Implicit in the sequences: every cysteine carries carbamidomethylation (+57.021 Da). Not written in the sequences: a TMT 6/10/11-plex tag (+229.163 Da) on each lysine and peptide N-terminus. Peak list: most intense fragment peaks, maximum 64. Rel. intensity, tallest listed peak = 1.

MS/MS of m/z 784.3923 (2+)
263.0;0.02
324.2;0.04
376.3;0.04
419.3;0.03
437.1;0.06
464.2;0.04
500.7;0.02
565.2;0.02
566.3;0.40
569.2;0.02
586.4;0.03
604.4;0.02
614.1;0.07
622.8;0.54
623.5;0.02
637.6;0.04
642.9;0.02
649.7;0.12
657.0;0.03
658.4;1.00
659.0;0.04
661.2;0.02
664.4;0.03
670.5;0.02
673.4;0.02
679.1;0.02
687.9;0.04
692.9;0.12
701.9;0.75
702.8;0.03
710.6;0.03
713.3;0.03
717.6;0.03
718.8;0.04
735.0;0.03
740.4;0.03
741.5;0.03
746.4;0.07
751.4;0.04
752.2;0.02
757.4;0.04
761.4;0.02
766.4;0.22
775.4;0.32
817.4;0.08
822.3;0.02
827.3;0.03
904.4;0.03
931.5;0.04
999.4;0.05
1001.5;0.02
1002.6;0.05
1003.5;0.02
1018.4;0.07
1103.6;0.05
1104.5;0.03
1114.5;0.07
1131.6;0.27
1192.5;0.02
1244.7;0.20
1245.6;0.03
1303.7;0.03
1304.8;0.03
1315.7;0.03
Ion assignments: {"775.4": "precursor-H2O++", "1131.6": "b9", "1244.7": "b10", "817.4": "b6", "1018.4": "b8", "1114.5": "b9-NH3", "746.4": "b5", "437.1": "y4", "1103.6": "a9", "751.4": "y7", "324.2": "y3", "904.4": "b7", "1315.7": "b11", "664.4": "y6", "1245.6": "b10 iso1", "1001.5": "b8-NH3"}
Suggested sequence: GDTDQASNILASF
Posterior probability: 99%
Also possible: n/a
Elemental formula: C64[13C]4H107N16[15N]O25
Calculated mass: 1566.7729 Da
Precursor mass error: -1.8 ppm
Intensity explained: 24%
Cleavage: one end was not made by the enzyme
Order taken from the database: G1-Q5, S12-F13

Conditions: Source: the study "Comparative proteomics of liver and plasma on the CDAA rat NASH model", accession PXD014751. Species sampled: Rattus norvegicus. Conditions of this sample: strain: Han Wistar (RjHan:WI); time: 12 weeks on diet; diet: CDAA and CSAA animals mixed in one TMT plex. Protein digestion was performed with trypsin. Fragmentation was carried out by CID, with Orbitrap Fusion Lumos as the instrument. Fragment masses are of low resolution, good to about 0.5 m/z.